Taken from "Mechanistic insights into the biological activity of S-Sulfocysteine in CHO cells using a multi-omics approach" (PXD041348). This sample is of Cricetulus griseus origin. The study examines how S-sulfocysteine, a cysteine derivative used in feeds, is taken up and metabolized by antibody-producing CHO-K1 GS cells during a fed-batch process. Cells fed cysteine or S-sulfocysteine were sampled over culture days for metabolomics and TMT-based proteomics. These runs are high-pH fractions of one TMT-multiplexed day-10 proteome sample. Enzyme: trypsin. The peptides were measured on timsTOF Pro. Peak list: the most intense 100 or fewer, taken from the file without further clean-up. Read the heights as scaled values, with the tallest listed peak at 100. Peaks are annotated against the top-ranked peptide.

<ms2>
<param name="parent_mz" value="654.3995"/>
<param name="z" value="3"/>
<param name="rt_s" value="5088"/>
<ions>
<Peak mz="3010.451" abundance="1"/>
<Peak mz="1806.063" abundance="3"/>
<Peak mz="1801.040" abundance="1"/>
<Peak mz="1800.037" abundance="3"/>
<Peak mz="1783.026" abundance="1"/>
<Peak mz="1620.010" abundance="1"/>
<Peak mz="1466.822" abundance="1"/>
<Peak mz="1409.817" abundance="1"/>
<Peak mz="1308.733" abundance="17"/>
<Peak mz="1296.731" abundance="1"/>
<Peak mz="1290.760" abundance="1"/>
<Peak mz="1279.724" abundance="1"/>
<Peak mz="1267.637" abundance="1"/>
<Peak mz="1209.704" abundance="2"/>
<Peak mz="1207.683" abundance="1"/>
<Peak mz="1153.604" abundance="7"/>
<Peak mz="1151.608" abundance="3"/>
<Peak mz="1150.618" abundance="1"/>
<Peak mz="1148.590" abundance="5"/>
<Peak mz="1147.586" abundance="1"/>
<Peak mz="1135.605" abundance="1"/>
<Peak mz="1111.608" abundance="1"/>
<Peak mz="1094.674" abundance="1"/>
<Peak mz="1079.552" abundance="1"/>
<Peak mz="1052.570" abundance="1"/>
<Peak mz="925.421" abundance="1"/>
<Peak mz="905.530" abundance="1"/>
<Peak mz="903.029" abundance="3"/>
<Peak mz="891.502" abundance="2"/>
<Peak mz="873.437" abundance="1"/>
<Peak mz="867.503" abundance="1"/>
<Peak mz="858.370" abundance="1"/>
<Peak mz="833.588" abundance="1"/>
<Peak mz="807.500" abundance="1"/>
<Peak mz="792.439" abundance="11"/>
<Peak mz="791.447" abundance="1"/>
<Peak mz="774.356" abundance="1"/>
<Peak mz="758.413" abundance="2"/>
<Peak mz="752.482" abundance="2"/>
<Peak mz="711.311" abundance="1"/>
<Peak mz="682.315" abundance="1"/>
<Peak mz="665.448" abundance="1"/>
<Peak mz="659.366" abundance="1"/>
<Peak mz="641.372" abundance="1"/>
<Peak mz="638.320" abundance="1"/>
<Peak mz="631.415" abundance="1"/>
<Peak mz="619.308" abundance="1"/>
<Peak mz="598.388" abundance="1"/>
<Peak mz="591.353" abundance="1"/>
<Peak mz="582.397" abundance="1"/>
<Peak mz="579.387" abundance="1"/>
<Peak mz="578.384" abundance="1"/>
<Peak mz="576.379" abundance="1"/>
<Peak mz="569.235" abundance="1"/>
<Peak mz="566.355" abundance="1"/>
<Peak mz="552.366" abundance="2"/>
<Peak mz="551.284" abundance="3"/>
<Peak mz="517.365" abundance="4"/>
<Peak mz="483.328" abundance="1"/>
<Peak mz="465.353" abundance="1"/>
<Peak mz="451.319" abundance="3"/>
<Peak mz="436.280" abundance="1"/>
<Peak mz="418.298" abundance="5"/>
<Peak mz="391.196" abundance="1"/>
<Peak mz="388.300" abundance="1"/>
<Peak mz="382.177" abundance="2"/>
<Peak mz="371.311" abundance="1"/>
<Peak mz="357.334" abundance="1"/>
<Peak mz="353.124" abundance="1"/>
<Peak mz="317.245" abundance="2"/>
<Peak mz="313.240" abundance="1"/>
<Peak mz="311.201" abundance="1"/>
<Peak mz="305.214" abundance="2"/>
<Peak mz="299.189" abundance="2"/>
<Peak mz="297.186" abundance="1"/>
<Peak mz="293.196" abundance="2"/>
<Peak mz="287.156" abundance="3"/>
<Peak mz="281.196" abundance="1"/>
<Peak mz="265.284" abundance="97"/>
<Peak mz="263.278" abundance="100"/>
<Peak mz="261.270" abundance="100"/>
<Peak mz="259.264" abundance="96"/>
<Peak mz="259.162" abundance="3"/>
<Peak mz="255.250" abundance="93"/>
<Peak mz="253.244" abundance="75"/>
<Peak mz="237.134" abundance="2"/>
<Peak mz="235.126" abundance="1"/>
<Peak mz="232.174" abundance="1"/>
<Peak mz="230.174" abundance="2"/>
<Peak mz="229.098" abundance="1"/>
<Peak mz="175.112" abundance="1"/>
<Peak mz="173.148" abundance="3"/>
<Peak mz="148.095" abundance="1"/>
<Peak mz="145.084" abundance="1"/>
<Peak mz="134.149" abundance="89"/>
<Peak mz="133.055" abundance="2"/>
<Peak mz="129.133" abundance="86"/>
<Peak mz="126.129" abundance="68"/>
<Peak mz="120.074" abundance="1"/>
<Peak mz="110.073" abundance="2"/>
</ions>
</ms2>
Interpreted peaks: 451.319 y1 +K[TMTpro], 552.366 y2 +T, 665.448 y3 +L, 752.482 y4 +S, 867.503 y5 +D, 1094.674 b4, 1209.704 b5 +D, 1296.731 b6 +S, 1409.817 b7 +L, 305.214 whole tag, 126.129 reporter ion, 129.133 reporter ion, 134.149 reporter ion
Candidate: [TMTpro]-K[TMTpro]LDEDSLTK[TMTpro] (90%)
Modified residues: a TMTpro tag on the N-terminus, a TMTpro tag on K1 and a TMTpro tag on K9 | Formula: C68[13C]21H152N14[15N]6O27 | Intensity explained: 27% | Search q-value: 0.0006 | Neutral mass: 1960.177 Da | Order taken from the database: K1-E4